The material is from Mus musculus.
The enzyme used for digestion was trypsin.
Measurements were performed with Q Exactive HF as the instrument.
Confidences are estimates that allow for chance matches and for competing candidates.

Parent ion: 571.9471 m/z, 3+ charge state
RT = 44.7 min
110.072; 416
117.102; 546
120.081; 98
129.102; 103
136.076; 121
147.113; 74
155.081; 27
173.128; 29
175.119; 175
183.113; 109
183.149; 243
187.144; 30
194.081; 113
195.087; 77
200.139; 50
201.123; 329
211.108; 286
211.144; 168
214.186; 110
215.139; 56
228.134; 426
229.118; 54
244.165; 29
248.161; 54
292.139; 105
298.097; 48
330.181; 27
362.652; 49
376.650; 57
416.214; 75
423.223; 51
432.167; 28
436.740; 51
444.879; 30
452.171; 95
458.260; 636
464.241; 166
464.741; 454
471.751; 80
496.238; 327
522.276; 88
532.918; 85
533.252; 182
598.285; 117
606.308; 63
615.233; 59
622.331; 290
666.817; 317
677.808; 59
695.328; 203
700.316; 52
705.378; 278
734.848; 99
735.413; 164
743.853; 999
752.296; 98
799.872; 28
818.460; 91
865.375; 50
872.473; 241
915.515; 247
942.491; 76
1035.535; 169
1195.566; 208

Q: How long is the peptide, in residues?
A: It contains 14 residues.

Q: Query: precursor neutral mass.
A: Neutral mass: 1712.819 Da; formula: (m/z − 1.00728) × 3.

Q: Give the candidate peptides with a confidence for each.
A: {"VQPGHC(+57.02)YHLYNGLR": "high"}

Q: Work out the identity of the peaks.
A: imm. H = 110.072, imm. Y = 136.076, internal PG = 155.081, y1 = 175.119, internal GH = 195.087, a2 = 200.139, b2-NH3 = 211.108, b2 = 228.134, internal PGH = 292.139, internal HC(+57.02) = 298.097, y7 2+ = 436.740, internal PGHC(+57.02) = 452.171, y12 3+ = 496.238, y9 2+ = 598.285, internal PGHC(+57.02)Y = 615.233, y5 = 622.331, y10 2+ = 666.817, y11 2+ = 695.328, y6 = 735.413, y12 2+ = 743.853, internal PGHC(+57.02)YH = 752.296, y7 = 872.473, y8 = 1035.535, y9 = 1195.566